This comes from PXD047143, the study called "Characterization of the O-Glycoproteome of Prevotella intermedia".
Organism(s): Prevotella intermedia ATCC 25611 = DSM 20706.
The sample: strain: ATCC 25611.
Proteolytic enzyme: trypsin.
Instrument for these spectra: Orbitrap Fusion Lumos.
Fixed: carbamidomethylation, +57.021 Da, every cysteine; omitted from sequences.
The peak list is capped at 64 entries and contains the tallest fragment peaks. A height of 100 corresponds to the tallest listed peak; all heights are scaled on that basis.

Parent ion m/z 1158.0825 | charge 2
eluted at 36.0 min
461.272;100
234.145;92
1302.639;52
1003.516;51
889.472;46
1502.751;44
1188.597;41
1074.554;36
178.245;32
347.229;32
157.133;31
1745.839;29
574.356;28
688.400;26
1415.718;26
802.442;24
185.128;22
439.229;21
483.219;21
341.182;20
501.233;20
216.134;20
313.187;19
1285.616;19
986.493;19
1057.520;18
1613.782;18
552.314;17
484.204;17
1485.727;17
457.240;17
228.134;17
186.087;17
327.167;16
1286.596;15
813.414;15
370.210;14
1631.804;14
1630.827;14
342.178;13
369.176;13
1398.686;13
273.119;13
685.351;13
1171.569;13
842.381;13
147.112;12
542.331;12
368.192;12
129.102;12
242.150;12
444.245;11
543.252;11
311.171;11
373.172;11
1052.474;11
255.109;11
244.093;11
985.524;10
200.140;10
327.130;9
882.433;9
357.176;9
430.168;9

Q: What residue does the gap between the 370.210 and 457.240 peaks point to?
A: Gap 87.030: serine (S), residue mass 87.032.

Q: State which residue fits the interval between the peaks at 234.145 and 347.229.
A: A residue mass of 113.084, that of leucine or isoleucine (L/I), matches the observed gap of 113.084.

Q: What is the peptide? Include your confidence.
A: ALQGSLDQSLNNANSNNINISK
Posterior probability: 99%
Competing matches: none close

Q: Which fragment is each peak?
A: y1 +K = 147.112; y2 +S = 234.145; y3 +I = 347.229; y4 +N = 461.272; y5 +I = 574.356; y6 +N = 688.400; y7 +N = 802.442; y8 +S = 889.472; y9 +N = 1003.516; y10 +A = 1074.554; y11 +N = 1188.597; y12 +N = 1302.639; y13 +L = 1415.718; y14 +S = 1502.751; y15 +Q = 1630.827; y16 +D = 1745.839; b2 +AL = 185.128; b3 +Q = 313.187; b4 +G = 370.210; b5 +S = 457.240; b7 +LD = 685.351; b8 +Q = 813.414; y1-18 = 129.102; y2-18 = 216.134; y4-17 = 444.245; y9-17 = 986.493; y10-17 = 1057.520; y11-17 = 1171.569; y12-17 = 1285.616; y13-17 = 1398.686; y14-17 = 1485.727; y15-17 = 1613.782; b5-18 = 439.229; b6-18 = 552.314; b9-18 = 882.433; a2 = 157.133; internal QG = 186.087; internal LN-28 = 200.140; internal LN = 228.134; internal LQ = 242.150; internal DQ = 244.093; internal QGS-18 = 255.109; internal QGS = 273.119; internal LNN = 342.178; internal LDQ = 357.176; internal GSLD = 373.172; internal NSNN = 430.168

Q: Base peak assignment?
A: m/z 461.272, ion y4, the last 4 residues (NISK), charge 1+.

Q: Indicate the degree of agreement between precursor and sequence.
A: Calculated m/z 1158.0829 implies an error of -0.4 ppm.

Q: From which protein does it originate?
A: Uncharacterized protein (CTM46_03220, A0A2D3LJ10), residues 70 to 91 (shared; other genes: 9).

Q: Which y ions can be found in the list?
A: y1, y2, y3, y4, y5, y6, y7, y8, y9, y10, y11, y12, y13, y14, y15 and y16.